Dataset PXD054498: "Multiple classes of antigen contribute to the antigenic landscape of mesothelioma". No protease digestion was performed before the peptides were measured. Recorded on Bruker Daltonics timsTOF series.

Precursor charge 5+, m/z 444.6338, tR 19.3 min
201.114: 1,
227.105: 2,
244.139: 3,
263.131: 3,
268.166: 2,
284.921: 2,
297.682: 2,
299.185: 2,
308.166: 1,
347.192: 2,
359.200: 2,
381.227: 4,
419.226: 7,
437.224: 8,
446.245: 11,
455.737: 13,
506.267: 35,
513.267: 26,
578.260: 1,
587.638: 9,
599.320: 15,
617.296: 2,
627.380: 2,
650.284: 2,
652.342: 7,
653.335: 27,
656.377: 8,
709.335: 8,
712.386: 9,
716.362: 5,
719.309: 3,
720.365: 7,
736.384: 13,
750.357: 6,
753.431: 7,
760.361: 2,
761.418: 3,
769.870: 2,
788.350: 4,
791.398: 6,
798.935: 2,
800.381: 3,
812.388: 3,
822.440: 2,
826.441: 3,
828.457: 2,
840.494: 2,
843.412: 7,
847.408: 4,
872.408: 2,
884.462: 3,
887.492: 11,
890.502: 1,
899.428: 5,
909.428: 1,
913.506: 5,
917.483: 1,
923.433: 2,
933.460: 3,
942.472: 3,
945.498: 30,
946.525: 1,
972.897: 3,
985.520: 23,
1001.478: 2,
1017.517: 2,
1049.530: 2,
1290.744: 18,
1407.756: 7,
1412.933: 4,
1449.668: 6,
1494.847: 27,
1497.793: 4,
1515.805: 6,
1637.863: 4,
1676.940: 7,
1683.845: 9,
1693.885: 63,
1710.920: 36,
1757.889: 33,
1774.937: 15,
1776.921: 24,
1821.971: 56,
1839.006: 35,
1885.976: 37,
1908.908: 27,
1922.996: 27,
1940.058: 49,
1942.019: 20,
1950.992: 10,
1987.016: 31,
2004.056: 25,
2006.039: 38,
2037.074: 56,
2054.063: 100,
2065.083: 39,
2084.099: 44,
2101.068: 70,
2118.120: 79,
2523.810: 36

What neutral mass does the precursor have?
Applying (m/z − 1.00728) × 5 yields 2218.133 Da.

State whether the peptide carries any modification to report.
Yes (oxidation on M13).

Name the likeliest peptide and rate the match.
TNTKGKRRGTRYM(ox)FSRPF (confident)

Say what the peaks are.
| m/z | ion |
|---|---|
| 263.131 | y2 |
| 419.226 | y3 |
| 506.267 | y4 |
| 653.335 | y5 |
| 800.381 | y6 |
| 899.428 | y7-CH4SO |
| 1710.920 | y14-CH4SO |
| 1757.889 | y14-NH3 |
| 1774.937 | y14 |
| 1839.006 | y15-CH4SO |
| 1885.976 | y15-NH3 |
| 1940.058 | b16-NH3 |
| 1987.016 | y16-NH3 |
| 2004.056 | y16 |
| 2037.074 | b17-NH3 |
| 2054.063 | b17 |
| 2101.068 | y17-NH3 |
| 2118.120 | y17 |

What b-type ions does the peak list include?
b17.